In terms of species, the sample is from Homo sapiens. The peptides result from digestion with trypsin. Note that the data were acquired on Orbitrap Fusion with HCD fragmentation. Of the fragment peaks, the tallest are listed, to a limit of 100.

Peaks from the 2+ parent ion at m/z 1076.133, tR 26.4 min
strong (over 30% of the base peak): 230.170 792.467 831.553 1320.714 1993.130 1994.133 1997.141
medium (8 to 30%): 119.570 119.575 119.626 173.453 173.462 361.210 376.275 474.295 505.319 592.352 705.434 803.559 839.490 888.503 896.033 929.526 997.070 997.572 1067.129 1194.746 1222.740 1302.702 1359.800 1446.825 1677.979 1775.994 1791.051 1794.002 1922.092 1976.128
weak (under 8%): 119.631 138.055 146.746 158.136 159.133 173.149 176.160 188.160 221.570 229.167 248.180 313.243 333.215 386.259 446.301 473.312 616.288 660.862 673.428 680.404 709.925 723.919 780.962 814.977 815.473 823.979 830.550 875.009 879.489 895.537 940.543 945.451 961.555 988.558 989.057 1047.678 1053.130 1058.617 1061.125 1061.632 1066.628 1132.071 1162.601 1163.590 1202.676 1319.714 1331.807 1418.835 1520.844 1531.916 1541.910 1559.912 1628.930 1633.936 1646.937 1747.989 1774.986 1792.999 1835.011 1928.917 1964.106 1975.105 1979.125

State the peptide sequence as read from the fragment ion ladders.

The 2+ precursor ion, m/z 1076.133, has neutral mass 2150.251 Da.

Reading the y ions from the C-terminus, with water plus a proton (19.018) as the start:
y1 376.275: +357.257 = K(+229.16)
y2 505.319: +129.044 = E
y3 592.352: +87.033 = S
y4 705.434: +113.082 = L/I
y5 792.467: +87.033 = S
y6 929.526: +137.059 = H
y? 1320.714: +391.188 = residues left unassigned
y? 1677.979: +357.265 = K(+229.16)
y? 1791.051: +113.072 = L/I
Delta mass, final y ion to intact peptide (MH+): 360.21 = M with the terminal +229.16

From the N-terminus, the b series, with one proton (1.007) as its origin:
b1 361.210: +360.203 = M with the terminal +229.16
b2 474.295: +113.085 = L/I
b3 831.553: +357.258 = K(+229.16)
b? 1222.740: +391.187 = residues left unassigned
b? 1359.800: +137.060 = H
b? 1446.825: +87.025 = S
b? 1559.912: +113.087 = L/I
b? 1646.937: +87.025 = S
b? 1775.994: +129.057 = E
End of the b ladder to MH+ - H2O: 357.25 = K(+229.16)

So far the sequence reads (+229.16)-MLK(+229.16)[391.187 Da]HSLSEK(+229.16), with masses in place of the unread parts. L = Leu or Ile.

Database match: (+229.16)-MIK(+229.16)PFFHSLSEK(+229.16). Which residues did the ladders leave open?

The gap of 391.187 is PFF, calculated 391.190.
Peptide mass: 2150.253 Da (calculated).

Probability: 99%
Interpreted peaks: {"y1+": 376.275, "y2+": 505.319, "y3+": 592.352, "y4+": 705.434, "y5+": 792.467, "y6+": 929.526, "y9+": 1320.714, "y9++": 660.862, "y10+": 1677.979, "y10++": 839.490, "y11+": 1791.051, "y11++": 896.033, "b1+": 361.210, "b2+": 474.295, "b3+": 831.553, "b6+": 1222.740, "b7+": 1359.800, "b7++": 680.404, "b8+": 1446.825, "b8++": 723.919, "b9+": 1559.912, "b10+": 1646.937, "b10++": 823.979, "b11+": 1775.994, "b11++": 888.503, "y9-H2O+": 1302.702, "b9-H2O+": 1541.910, "b10-H2O+": 1628.930, "b10-H2O++": 814.977, "b10-NH3++": 815.473, "b11-H2O++": 879.489, "a1+": 333.215, "a2+": 446.301, "a3+": 803.559, "a6+": 1194.746, "a7+": 1331.807, "a8+": 1418.835, "a9+": 1531.916, "a11+": 1747.989, "parent-H2O++": 1067.129, "int. PFFHS": 616.288, "cleaved tag": 230.170}